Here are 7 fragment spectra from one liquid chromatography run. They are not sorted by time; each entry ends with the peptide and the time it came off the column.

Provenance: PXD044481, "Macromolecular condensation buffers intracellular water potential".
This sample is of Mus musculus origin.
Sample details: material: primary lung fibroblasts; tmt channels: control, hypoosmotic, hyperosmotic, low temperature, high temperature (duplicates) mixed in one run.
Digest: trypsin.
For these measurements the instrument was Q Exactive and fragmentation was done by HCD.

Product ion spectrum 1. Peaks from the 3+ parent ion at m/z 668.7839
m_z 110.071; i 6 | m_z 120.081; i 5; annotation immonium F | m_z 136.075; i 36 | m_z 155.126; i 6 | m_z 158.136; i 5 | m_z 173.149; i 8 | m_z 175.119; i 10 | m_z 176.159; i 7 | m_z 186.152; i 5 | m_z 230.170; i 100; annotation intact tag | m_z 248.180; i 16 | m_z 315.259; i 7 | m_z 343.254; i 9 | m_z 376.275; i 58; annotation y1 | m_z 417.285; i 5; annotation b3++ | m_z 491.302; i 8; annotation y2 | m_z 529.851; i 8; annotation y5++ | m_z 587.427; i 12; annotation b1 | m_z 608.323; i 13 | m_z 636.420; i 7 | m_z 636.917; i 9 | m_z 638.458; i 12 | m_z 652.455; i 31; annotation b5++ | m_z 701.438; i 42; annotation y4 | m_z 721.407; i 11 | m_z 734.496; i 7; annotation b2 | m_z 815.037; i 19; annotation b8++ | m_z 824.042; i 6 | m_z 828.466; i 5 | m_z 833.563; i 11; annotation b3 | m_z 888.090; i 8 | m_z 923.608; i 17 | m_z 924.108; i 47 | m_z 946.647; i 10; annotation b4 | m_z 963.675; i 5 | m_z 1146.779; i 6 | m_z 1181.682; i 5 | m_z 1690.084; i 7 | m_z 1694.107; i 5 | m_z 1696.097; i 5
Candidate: (tmt)-K(tmt)FVIK(tmt)PIDK(tmt) (almost certain, 99%)
Recorded at 113.0 min

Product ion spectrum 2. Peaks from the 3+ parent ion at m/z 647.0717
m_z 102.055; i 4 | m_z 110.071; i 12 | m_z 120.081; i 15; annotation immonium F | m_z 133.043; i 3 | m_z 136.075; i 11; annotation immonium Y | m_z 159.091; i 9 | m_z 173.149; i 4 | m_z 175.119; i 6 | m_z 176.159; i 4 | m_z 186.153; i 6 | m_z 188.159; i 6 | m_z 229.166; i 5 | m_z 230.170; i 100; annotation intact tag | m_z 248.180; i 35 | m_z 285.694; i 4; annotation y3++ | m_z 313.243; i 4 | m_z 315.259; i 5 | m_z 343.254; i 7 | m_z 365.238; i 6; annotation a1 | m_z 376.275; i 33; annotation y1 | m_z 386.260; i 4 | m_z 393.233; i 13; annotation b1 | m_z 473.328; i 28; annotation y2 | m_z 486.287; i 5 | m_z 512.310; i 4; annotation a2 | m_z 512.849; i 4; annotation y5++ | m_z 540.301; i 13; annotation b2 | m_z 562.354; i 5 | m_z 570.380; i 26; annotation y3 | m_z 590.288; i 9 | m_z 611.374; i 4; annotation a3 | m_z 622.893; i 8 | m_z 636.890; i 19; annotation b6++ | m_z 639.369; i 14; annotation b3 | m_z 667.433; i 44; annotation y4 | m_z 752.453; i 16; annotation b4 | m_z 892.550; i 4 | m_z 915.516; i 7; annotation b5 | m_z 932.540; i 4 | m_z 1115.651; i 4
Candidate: (tmt)-YFVLYK(tmt)PPPK(tmt) (almost certain, 99%)
Recorded at 128.6 min

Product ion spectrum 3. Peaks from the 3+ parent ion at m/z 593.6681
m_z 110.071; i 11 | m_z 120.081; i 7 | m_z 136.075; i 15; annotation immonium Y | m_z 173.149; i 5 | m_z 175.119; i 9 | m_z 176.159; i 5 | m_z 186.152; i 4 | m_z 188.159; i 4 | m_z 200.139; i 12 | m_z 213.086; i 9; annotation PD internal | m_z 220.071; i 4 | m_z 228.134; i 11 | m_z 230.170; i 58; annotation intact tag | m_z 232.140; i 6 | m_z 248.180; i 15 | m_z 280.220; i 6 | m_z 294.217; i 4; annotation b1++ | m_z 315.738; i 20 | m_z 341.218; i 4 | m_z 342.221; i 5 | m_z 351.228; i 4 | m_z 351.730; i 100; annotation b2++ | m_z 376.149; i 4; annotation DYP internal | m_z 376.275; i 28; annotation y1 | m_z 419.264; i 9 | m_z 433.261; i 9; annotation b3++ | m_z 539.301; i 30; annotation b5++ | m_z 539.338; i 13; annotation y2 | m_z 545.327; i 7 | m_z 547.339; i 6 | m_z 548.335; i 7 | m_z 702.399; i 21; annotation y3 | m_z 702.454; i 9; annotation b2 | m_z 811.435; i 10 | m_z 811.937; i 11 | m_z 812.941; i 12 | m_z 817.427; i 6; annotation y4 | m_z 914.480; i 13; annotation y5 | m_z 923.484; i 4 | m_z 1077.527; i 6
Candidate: (tmt)-K(tmt)DYPDYYK(tmt) (almost certain, 99%)
Recorded at 77.8 min

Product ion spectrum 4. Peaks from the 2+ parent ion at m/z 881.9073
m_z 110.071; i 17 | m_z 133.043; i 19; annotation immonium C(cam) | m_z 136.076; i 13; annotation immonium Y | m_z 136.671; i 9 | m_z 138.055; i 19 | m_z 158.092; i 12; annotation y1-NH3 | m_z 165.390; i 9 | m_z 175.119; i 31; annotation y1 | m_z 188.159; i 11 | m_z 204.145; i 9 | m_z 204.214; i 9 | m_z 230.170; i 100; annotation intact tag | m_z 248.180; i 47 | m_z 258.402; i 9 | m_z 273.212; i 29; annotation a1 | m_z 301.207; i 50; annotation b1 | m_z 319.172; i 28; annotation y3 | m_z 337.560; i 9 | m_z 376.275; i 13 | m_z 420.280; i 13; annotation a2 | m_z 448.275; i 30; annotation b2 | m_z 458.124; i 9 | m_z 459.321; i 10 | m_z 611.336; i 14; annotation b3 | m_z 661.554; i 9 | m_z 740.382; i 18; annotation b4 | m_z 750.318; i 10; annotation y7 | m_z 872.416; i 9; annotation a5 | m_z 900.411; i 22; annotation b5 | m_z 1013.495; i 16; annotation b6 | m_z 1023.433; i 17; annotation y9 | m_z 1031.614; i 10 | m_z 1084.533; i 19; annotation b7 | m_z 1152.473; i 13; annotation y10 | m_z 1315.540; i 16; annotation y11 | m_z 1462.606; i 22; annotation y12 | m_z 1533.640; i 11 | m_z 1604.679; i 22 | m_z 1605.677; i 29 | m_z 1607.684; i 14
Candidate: (tmt)-AFYEC(cam)LAAC(cam)EGSR (almost certain, 99%)
Recorded at 100.7 min

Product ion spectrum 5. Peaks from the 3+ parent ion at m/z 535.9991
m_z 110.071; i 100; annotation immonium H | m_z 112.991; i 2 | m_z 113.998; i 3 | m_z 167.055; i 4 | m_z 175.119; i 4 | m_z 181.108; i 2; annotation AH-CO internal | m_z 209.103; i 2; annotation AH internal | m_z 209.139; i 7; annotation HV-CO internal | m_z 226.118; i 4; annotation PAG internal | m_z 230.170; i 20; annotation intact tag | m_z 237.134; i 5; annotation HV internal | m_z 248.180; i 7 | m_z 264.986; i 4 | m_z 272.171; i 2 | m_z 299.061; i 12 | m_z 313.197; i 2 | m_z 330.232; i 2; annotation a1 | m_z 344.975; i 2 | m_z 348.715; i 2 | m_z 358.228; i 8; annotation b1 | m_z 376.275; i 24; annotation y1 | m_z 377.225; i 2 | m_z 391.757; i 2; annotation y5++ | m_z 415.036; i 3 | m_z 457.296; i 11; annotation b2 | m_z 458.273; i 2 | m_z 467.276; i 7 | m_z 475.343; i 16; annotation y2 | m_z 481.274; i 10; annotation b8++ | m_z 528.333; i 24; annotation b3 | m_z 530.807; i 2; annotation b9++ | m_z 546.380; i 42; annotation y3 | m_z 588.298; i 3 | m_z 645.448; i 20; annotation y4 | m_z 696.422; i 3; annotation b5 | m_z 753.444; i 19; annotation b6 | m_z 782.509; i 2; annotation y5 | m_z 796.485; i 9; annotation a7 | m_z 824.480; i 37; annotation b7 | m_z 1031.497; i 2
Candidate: (tmt)-QVAPAGAHVAVK(tmt) (almost certain, 99%)
Recorded at 61.7 min

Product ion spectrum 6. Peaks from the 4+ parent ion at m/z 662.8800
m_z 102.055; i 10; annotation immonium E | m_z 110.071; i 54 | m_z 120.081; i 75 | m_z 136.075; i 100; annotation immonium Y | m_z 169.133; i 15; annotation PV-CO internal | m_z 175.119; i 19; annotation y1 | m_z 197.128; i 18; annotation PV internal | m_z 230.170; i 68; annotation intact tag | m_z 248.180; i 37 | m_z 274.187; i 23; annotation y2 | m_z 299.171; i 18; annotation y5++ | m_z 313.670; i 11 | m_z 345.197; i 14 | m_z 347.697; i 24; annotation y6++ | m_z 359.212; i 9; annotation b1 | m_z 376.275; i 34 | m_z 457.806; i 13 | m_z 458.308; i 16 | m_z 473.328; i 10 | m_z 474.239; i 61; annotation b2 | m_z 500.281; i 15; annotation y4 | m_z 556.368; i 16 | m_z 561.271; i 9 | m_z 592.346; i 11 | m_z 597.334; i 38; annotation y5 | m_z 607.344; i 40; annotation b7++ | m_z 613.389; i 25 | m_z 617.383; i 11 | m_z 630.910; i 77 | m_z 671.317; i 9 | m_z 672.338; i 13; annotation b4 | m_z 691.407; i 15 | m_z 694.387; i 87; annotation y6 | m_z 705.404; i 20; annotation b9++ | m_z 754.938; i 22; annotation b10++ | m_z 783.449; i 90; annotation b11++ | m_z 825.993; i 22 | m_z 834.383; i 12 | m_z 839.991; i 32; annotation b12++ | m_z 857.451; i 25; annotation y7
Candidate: (tmt)-EDPTPSK(tmt)PVVGIIYPPPEVR (almost certain, 99%)
Recorded at 123.4 min

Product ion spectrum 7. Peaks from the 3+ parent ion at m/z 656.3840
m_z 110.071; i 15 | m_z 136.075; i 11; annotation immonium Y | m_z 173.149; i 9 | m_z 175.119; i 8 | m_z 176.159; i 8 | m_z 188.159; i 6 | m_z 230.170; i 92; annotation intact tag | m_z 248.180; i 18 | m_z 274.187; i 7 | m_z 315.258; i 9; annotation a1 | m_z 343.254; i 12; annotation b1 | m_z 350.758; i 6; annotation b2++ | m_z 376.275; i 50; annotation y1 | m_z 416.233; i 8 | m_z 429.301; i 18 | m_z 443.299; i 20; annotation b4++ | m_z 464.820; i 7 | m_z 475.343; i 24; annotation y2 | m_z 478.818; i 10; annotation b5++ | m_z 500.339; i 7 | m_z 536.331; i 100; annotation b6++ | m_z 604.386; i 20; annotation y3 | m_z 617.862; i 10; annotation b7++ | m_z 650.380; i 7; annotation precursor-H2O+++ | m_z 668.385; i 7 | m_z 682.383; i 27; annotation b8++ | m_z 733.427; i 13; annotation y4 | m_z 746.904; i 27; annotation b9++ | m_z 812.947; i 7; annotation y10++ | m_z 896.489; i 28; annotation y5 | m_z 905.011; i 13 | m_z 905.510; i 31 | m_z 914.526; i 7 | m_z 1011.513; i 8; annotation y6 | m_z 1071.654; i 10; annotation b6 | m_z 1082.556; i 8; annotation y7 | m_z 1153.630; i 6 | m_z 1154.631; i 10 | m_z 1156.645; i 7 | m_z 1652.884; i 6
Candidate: (tmt)-LK(tmt)GQADYEEVK(tmt) (almost certain, 99%)
Recorded at 79.1 min